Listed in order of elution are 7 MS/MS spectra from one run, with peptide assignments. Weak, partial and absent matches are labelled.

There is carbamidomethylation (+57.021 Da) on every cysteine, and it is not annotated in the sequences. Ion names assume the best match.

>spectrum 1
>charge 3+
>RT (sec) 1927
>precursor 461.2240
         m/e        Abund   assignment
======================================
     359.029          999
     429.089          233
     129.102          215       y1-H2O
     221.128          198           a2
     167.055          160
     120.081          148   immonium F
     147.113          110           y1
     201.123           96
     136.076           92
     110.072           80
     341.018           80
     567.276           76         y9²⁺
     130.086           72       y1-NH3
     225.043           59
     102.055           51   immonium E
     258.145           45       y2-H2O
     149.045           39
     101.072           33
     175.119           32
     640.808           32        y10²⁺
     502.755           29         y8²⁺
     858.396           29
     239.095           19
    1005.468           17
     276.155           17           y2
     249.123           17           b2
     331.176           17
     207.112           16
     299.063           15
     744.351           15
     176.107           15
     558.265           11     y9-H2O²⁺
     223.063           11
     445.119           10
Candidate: TFEERDTLNEK (confidence 99%)
Calculated mass: 1380.6521 Da | Matched intensity: 33% | Bonds covered: 5 of 10 | Observed mass: 1380.650 Da | Order taken from the database: E4-N9

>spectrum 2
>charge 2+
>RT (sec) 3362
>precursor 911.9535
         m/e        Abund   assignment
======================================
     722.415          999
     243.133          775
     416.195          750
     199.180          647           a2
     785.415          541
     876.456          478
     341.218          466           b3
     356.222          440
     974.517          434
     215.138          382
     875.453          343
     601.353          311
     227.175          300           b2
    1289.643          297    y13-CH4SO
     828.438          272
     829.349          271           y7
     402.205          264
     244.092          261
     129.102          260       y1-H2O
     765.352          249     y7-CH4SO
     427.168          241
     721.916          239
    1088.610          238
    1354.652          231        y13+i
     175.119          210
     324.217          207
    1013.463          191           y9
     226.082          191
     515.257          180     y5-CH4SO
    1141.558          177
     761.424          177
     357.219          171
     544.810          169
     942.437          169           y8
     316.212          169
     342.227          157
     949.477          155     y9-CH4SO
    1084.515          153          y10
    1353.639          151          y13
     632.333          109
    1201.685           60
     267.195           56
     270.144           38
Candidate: IINEPTAAALSYGM[Oxidation]NNK (confidence 90%)
Calculated mass: 1821.8931 Da | Matched intensity: 30% | Bonds covered: 7 of 16 | Observed mass: 1821.892 Da | Order taken from the database: P5-A7, S11-K17

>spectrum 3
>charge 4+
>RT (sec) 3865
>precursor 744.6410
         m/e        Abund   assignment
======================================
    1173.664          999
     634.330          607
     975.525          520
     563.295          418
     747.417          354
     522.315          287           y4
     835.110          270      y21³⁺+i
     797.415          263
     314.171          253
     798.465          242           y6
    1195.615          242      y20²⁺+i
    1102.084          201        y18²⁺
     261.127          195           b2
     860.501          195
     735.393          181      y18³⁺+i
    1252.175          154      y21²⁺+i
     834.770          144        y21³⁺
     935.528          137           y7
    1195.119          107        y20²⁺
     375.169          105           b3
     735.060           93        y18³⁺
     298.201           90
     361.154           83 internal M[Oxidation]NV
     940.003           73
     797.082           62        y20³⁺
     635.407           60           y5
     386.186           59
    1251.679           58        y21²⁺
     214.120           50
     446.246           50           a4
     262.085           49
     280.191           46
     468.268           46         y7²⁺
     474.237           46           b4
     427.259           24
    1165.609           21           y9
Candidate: IM[Oxidation]NVLGEPIDERGEIKTEHYLPIHR (confidence 90%)
Calculated mass: 2974.5335 Da | Matched intensity: 41% | Bonds covered: 10 of 24 | Observed mass: 2974.535 Da | Order taken from the database: I1-M2, G6-E7, P8-K16, T17-E18, P22-R25

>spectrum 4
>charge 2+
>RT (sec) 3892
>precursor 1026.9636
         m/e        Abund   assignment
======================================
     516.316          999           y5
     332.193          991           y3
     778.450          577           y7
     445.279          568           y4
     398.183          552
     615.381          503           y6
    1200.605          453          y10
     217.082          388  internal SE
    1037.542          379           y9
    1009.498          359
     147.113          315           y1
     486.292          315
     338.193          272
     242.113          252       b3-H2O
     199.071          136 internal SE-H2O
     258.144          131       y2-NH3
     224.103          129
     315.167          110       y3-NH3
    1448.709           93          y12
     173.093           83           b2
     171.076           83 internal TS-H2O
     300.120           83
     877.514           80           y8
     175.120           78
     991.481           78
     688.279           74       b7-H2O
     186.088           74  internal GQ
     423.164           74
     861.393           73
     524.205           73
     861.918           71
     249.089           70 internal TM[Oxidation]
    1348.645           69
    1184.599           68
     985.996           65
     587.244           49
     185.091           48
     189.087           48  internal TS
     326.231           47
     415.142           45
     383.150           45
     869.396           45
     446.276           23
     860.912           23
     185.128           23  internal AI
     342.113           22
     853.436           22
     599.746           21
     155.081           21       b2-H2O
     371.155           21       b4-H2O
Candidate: ATSESETM[Oxidation]YCVYVAIGQK (confidence 99%)
Calculated mass: 2051.9180 Da | Matched intensity: 70% | Bonds covered: 11 of 17 | Observed mass: 2051.913 Da | Order taken from the database: A1-T2, S3-E6, T7-M8, G16-Q17

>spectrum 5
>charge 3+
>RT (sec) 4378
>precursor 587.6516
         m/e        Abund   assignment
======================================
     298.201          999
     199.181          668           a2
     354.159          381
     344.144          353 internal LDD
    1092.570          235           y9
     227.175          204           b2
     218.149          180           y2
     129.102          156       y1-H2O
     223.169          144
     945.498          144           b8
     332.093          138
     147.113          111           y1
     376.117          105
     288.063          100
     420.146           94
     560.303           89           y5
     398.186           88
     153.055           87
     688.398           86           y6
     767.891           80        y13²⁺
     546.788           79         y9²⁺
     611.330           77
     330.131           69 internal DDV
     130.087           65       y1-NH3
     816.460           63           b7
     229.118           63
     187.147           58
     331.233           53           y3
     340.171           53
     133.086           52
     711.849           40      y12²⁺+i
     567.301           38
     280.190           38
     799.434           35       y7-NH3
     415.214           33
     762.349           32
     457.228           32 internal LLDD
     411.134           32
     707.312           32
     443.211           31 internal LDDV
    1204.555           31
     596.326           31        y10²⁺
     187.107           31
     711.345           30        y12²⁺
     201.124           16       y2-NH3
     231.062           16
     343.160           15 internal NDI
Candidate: LLLDDVFEQKNDIAK (confidence 99%)
Calculated mass: 1759.9356 Da | Matched intensity: 51% | Bonds covered: 11 of 14 | Observed mass: 1759.933 Da | Order taken from the database: N11-D12

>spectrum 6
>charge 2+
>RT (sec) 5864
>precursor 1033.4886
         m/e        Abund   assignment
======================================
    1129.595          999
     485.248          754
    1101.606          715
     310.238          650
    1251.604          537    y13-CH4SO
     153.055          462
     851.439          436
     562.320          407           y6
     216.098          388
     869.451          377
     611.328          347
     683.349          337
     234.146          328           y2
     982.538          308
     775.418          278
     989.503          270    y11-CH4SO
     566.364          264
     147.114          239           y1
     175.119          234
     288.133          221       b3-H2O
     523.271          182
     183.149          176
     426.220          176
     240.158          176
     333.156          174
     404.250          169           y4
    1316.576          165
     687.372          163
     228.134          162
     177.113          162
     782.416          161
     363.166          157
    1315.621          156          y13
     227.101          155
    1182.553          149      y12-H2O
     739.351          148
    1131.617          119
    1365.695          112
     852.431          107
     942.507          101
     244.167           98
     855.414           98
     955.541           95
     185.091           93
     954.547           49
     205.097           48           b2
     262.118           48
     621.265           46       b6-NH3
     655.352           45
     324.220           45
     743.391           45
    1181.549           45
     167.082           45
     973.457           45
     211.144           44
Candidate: GFTNFAIDFM[Oxidation]MGGVSAAVSK (confidence 50%); or GFTNFAIDFMM[Oxidation]GGVSAAVSK (confidence 40%)
Observed mass: 2064.963 Da

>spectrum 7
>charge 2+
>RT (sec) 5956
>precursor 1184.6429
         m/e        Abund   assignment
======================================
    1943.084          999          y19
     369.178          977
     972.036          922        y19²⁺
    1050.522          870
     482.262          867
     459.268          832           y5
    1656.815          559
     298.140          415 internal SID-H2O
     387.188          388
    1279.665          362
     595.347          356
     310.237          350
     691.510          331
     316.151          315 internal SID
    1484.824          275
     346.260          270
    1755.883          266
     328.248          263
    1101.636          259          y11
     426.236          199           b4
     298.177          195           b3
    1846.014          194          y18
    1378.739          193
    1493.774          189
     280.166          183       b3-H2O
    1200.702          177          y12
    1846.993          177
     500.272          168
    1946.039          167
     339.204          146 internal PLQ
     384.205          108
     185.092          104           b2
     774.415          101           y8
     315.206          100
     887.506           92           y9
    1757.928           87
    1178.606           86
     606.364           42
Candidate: SPLQPPTYGNLVTILSIDGGGIR (confidence 90%)
Calculated mass: 2367.2798 Da | Matched intensity: 41% | Bonds covered: 9 of 22 | Observed mass: 2367.271 Da | Order taken from the database: S1-P2, P6-L11, T13-I14, S16-D18, G19-R23

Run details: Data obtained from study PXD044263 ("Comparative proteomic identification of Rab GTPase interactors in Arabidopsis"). The sample derives from Arabidopsis thaliana. The study sought candidate interactors of post-Golgi Rab GTPases in Arabidopsis roots. GFP-tagged RAB-A5c, RAB-A2a and RAB-G3f were pulled down with anti-GFP beads from crosslinked microsomes, with untagged wild-type Col-0 plants as control, about three replicates per line. Interactor lists were ranked by comparing the proteomes. Recorded for this sample: strain: Col-0; material: roots; treatment: naphthyl acetic acid; dose: 5 µM; time: 3 days after treatment (17 days growth); medium: 0.3x Murashige and Skoog, 1% sucrose, liquid; extract: anti-GFP co-immunoprecipitation of crosslinked microsomes. The protease here was trypsin. The instrument used was Q Exactive.